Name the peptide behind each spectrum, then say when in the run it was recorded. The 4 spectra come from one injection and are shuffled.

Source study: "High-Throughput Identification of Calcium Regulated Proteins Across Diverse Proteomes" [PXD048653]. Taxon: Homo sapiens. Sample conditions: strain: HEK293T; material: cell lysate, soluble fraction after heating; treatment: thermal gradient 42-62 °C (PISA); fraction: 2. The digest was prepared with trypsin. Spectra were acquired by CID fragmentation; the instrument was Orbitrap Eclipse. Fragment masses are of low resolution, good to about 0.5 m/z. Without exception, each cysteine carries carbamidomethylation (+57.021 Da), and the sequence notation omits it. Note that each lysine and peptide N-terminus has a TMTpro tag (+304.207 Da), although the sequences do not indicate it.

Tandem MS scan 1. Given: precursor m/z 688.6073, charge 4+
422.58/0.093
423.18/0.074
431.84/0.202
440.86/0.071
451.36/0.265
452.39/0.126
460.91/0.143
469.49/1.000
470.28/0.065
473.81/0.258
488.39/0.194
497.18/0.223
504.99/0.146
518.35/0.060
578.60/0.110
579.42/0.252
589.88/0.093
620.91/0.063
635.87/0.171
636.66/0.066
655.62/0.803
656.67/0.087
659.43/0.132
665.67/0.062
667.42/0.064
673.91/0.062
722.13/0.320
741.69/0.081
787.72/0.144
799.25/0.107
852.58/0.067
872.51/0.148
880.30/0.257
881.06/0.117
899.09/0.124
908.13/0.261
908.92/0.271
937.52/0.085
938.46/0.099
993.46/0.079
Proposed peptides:
1. AAACTTLGQMATDFAPNFQK (99%)
Ions assigned:
y1: 451.36
y5++: 469.49
y6++: 504.99
b3: 518.35
y7++: 578.60
y2: 579.42
y8++: 635.87
b10++: 655.62
y10++: 722.13
b12++: 741.69
y11++: 787.72
b13++: 799.25
a6: 852.58
b14++: 872.51
y13++ or b6: 880.30
b15-H2O++: 899.09
b15++: 908.13
y5: 937.52
b7: 993.46
RT (min): 148.3

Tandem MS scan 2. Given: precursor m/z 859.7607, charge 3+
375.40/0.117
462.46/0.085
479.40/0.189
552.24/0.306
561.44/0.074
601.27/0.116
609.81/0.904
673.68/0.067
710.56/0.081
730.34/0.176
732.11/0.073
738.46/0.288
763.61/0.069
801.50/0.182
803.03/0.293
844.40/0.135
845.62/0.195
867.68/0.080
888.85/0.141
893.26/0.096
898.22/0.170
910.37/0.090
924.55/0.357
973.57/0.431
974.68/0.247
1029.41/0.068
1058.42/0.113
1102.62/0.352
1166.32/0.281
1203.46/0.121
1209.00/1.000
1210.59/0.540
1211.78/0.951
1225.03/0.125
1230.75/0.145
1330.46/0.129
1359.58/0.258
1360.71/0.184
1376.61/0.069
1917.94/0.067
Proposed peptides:
1. RQQQEEDEQETAALLEEAR (99%)
Ions assigned:
y3: 375.40
y10++ or b6++: 552.24
a2: 561.44
b7++: 609.81
y6: 730.34
y7: 801.50
b11-H2O++: 844.40
b4: 845.62
b12++: 888.85
b13++: 924.55
y9: 973.57
b15-NH3++: 1029.41
y10: 1102.62
y11: 1230.75
y12: 1359.58
y12 13C: 1360.71
RT (min): 60.6

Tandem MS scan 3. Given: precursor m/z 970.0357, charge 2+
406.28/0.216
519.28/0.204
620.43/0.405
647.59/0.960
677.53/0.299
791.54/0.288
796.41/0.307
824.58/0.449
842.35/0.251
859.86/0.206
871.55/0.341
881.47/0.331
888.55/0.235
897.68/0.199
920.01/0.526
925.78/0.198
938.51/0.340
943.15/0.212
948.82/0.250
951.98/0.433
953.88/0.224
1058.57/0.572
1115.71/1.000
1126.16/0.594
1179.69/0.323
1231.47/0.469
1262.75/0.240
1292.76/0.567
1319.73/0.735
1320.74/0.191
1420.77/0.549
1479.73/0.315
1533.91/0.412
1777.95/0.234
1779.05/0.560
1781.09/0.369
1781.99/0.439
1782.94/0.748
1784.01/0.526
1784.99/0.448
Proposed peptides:
1. TLTGFGPGLAMETALR (99%)
Ions assigned:
b1: 406.28
b2: 519.28
b3: 620.43
b4: 677.53
y7: 791.54
b5: 824.58
b6: 881.47
y10: 1058.57
y11: 1115.71
y12: 1262.75
y13: 1319.73
y13 13C: 1320.74
y14: 1420.77
b12: 1479.73
y15: 1533.91
RT (min): 139.7

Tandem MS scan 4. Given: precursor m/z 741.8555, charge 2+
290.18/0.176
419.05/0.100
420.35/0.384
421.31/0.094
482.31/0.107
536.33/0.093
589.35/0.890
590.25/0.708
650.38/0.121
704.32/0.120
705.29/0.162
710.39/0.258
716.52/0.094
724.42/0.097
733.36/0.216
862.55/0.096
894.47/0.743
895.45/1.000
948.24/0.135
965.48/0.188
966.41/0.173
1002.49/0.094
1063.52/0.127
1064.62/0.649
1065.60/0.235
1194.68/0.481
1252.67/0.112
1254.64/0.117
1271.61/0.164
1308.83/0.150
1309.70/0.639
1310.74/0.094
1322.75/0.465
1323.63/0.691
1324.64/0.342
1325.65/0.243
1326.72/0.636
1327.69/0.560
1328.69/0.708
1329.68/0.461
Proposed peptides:
1. DVMEDAVEDR (99%)
Ions assigned:
y2: 290.18
b1: 420.35
b1 13C: 421.31
y5: 589.35
b3: 650.38
y6: 704.32
b5: 894.47
b6: 965.48
y9: 1063.52
b7: 1064.62
b7 13C: 1065.60
RT (min): 42.3